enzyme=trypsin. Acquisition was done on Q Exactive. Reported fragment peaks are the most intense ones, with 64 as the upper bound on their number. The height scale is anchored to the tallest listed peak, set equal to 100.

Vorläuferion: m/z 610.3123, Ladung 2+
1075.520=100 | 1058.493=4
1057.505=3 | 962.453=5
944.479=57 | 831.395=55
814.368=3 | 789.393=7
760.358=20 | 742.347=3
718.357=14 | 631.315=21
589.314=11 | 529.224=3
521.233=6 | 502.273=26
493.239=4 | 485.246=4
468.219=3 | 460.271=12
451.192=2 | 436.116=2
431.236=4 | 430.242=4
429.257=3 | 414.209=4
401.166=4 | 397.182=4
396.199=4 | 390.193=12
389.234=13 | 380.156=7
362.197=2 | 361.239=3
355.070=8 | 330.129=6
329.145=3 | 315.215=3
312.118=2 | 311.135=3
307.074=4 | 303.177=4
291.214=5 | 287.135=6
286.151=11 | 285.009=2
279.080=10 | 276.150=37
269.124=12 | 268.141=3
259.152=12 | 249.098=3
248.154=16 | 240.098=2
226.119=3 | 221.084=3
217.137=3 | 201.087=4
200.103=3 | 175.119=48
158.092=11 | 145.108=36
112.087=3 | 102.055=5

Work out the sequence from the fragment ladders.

With m/z 610.3123 and charge 2+, the precursor has a neutral mass of 1218.610 Da.

y series (read from the C-terminus; start 19.018, water plus a proton):
y1 175.119: +156.101 = R
y2 303.177: +128.058 = Q
y3 431.236: +128.059 = Q
y4 502.273: +71.037 = A
y5 631.315: +129.042 = E
y6 760.358: +129.043 = E
y7 831.395: +71.037 = A
y8 944.479: +113.084 = L/I
The last y ion falls 275.14 short of MH+, which corresponds to M with the terminal +144.10

The b-ion series, read from the N-terminus, with a start of 1.007 (one proton):
b1 276.150: +275.143 = M with the terminal +144.10
b2 389.234: +113.084 = L/I
b3 460.271: +71.037 = A
b4 589.314: +129.043 = E
b5 718.357: +129.043 = E
b6 789.393: +71.036 = A
Remaining mass between the last b ion and MH+ - H2O: 412.21 = a gap (residues unknown)

Answer: the peptide is (+144.10)-MIAEEAQQR, with calculated mass 1218.615 Da. Caveat: nothing in these steps tells L from I.

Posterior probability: 99%
Fragment ions: 102.055 -> imm E; 112.087 -> imm R-NH3; 145.108 -> intact tag; 158.092 -> y1-NH3; 175.119 -> y1; 200.103 -> int(AQ); 201.087 -> int(AE); 248.154 -> a1; 276.150 -> b1; 286.151 -> y2-NH3; 303.177 -> y2; 311.135 -> int(EAQ-H2O); 312.118 -> int(AEE-H2O); 329.145 -> int(EAQ); 330.129 -> int(AEE); 361.239 -> a2; 389.234 -> b2; 401.166 -> int(AEEA); 414.209 -> y3-NH3; 431.236 -> y3; 460.271 -> b3; 485.246 -> y4-NH3; 502.273 -> y4; 589.314 -> b4; 631.315 -> y5; 718.357 -> b5; 742.347 -> y6-H2O; 760.358 -> y6; 789.393 -> b6; 814.368 -> y7-NH3; 831.395 -> y7; 944.479 -> y8